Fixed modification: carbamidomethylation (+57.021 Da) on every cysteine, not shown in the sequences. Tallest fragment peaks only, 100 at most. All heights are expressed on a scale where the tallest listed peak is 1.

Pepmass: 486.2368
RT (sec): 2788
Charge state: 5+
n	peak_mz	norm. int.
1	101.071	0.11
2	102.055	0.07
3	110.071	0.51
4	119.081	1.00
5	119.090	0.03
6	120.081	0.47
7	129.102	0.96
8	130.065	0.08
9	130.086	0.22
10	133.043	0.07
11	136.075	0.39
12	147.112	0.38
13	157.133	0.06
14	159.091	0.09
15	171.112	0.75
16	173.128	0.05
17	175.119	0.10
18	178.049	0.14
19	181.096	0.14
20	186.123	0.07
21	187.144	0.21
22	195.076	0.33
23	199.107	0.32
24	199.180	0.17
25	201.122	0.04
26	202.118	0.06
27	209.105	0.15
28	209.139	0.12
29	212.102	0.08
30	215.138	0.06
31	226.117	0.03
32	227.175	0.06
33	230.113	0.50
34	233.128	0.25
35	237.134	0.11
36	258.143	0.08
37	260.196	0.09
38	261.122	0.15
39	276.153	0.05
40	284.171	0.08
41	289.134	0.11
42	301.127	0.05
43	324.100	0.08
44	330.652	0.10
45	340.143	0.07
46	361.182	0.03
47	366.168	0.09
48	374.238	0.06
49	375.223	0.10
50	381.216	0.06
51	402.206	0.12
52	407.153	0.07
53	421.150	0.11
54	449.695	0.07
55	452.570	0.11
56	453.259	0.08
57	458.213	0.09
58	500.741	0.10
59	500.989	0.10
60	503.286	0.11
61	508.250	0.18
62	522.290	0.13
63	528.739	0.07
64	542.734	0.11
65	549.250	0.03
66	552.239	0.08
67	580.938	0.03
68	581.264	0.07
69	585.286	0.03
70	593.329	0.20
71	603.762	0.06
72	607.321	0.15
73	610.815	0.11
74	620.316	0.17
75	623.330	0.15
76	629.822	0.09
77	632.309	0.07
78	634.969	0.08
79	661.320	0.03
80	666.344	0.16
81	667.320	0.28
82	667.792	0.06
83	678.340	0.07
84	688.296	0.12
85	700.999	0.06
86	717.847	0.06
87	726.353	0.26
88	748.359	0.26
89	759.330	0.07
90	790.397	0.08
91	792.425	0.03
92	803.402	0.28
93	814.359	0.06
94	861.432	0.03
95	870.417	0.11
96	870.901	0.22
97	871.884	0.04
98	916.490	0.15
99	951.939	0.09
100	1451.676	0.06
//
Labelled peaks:
ion	m/z
y1	147.112
y2	260.196
y3	374.238
y4	503.286
y5	666.344
y6	803.402
y6++	402.206
y7	916.490
y9++	620.316
y11++	726.353
y12++	790.397
y13++	870.417
y14+++	634.969
y15+++	667.320
y16+++	700.999
b2	230.113
y1-H2O	129.102
y1-NH3	130.086
y11-NH3++	717.847
b2-H2O	212.102
b9-NH3++	528.739
a2	202.118
internal-YEN	407.153
internal-PYC	421.150
internal-PYCK	549.250
imm. Q	101.071
imm. E	102.055
imm. H	110.071
imm. C(cam)	133.043
imm. Y	136.075
imm. W	159.091
Sequence: TQPTPYCKPDHWIHYENLK (high, 99%)
Chemical formula: C111H159N29O31S | Bond coverage: 15 of 18 | From protein: Sperm-associated microtubule inner protein 4 (SPMIP4, Q8N865) | Organism: Homo sapiens | Observed mass: 2426.148 Da | Residues whose order the peaks leave open: T1-Q2, P9-D10, H11-W12

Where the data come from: Taxon: Homo sapiens. The sample: material: ejaculated spermatozoa. For digestion, trypsin was used. Fragmentation was done with HCD.